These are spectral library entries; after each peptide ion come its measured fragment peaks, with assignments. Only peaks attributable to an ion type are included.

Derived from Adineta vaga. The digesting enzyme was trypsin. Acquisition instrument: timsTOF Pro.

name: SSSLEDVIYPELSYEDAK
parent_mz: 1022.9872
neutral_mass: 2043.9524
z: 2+
> 1051.4940;100 y9
> 2044.9667;99 parent
> 1214.5588;82 y10
> 718.3260;55 b7
> 831.4103;45 b8
> 619.2576;33 b6
> 1327.6422;30 y11
> 700.3182;26 b7-H2O
> 994.4734;24 b9
> 712.3191;21 y6
> 813.3969;15 b8-H2O
> 504.2328;15 b5
> 601.2471;13 b6-H2O
> 803.4139;11 a8
> 690.3295;10 a7
> 625.2863;8 y5
> 357.1777;7 b4-H2O
> 825.3965;7 y7
> 976.4568;7 b9-H2O
> 445.1943;7 y4-NH3
> 1426.7128;6 y12
> 462.2198;5 y4
END
Conf.: secure, 99%

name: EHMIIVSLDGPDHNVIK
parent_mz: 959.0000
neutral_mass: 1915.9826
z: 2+
> 1916.9912;100 parent
> 511.2345;16 b4
> 624.3185;16 b5
> 398.1503;15 b3
> 879.4691;12 y8
> 723.3876;10 b6
> 1194.6139;10 y11
> 1293.6819;8 y12
> 1038.5299;8 b9
> 1657.8042;7 b15
> 994.4958;7 y9
> 610.3686;7 y5
> 267.1090;5 b2
> 1406.7738;4 y13
> 1107.5739;4 y10
> 1650.8901;4 y15
> 1770.8833;4 b16
> 493.2209;4 b4-H2O
> 905.4849;3 b8-H2O
> 606.3051;3 b5-H2O
> 1787.9459;3 y16
> 596.3257;3 a5
> 810.4199;3 b7
> 695.3902;2 a6
> 705.3699;2 b6-H2O
> 885.9394;2 b16²⁺
> 822.4539;2 y7
> 483.2382;2 a4
> 1020.5190;2 b9-H2O
> 473.3110;2 y4
> 1519.8500;1 y14
> 380.1396;1 b3-H2O
> 779.8668;1 b14²⁺
END
Conf.: secure, 99%

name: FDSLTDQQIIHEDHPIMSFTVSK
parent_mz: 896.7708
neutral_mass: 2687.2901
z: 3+
> 2688.3015;100 parent
> 2226.0859;13 y19
> 2426.2087;11 y21
> 2125.0383;7 y18
> 1527.7349;5 y13
> 2339.1606;4 y20
> 2541.2241;4 y22
> 2010.0138;4 y17
> 1009.5365;4 y9
> 1881.9462;3 y16
> 1640.8076;3 y14
> 1753.8961;3 y15
> 350.1369;3 b3
> 1679.7750;2 b14
> 2208.0706;2 y19-H2O
> 2408.1926;1 y21-H2O
> 2437.1514;1 b21-H2O
> 679.2963;1 b6
> 263.1049;1 b2
> 564.2668;1 b5
END
Conf.: secure, 99%

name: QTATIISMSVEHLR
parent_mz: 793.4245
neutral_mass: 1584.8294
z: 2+
> 1585.8250;100 parent
> 958.4763;76 y8
> 1071.5632;70 y9
> 740.4045;24 y6
> 871.4421;23 y7
> 497.2707;19 b5-H2O
> 1184.6410;18 y10
> 1356.7296;17 y12
> 1285.6869;14 y11
> 1457.7797;11 y13
> 515.2825;11 b5
> 384.1879;11 b4-H2O
> 611.3451;11 b6-NH3
> 366.1747;11 int. VEH
> 554.3032;10 y4
> 402.1966;9 b4
> 425.2659;8 y3
> 301.1498;8 b3
> 610.3552;8 b6-H2O
> 385.1712;8 b4-NH3
> 230.1128;7 b2
> 498.2516;7 b5-NH3
> 628.3672;5 b6
> 536.2822;5 y9²⁺
> 479.2596;4 int. VEHL
> 600.3699;3 a6
END
Conf.: secure, 99%